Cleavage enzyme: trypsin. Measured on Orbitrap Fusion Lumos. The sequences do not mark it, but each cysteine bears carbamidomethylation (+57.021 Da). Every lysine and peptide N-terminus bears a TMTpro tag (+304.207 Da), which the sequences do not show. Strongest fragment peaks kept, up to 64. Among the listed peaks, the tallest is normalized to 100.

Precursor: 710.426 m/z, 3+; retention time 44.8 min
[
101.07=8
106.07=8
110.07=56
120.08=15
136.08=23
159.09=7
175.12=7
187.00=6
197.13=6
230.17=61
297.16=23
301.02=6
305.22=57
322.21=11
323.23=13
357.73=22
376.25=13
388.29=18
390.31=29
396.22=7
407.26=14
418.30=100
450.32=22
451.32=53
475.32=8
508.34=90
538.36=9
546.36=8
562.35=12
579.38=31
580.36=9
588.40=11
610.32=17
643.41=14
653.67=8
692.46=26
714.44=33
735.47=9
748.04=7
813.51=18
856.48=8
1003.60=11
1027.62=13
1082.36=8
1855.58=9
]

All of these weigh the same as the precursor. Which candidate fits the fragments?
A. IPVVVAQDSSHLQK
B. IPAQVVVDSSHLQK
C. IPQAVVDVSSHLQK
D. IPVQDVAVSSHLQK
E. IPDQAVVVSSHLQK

Chosen: C (IPQAVVDVSSHLQK).

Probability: 99%
Fragment ions: 418.30 [b1], 305.22 [cleaved tag], 110.07 [immonium H], 451.32 [y1], 714.44 [b4], 579.38 [y2], 390.31 [a1], 692.46 [y3], 297.16 [internal PQA], 813.51 [b5], 643.41 [b3], 1027.62 [b7], 562.35 [y2-NH3], 1003.60 [y6], 856.48 [y13(2+)], 101.07 [immonium Q]